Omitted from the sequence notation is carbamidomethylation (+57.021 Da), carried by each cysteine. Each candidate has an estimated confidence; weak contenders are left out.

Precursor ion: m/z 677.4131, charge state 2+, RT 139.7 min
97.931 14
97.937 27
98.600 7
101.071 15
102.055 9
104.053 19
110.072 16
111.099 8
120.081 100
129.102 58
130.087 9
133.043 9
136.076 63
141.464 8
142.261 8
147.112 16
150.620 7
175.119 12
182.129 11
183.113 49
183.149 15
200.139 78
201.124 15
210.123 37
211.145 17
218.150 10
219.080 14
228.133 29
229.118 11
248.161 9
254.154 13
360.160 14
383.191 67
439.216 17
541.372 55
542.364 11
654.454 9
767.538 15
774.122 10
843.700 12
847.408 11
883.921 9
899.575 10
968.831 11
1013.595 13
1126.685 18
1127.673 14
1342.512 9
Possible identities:
1. QVIDMLLPLLAK - 0.99
Modifications: none
Molecular formula: C63H112N14O16S
Monoisotopic mass: 1352.8101 Da
Precursor mass error: +1.1 ppm
Precursor neutral mass: 1352.812 Da
Residues the ladder does not order: Q1-V2, D4-M5, P8-L10
Matched peaks:
a1	101.071
immonium M	104.053
y1-H2O	129.102
y1-NH3	130.087
y1	147.112
a2	200.139
y2-NH3	201.124
b2-H2O	210.123
y2	218.150
b2	228.133
int IDM	360.160
b4-NH3	439.216
y5	541.372
y6	654.454
y7	767.538
y9	1013.595
y10	1126.685

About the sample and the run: Material from Nematostella vectensis was analysed. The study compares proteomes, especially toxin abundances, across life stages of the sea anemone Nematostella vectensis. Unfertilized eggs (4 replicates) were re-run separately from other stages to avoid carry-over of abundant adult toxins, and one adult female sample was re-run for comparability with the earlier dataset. The digest was prepared with trypsin. Instrument: Q Exactive, HCD.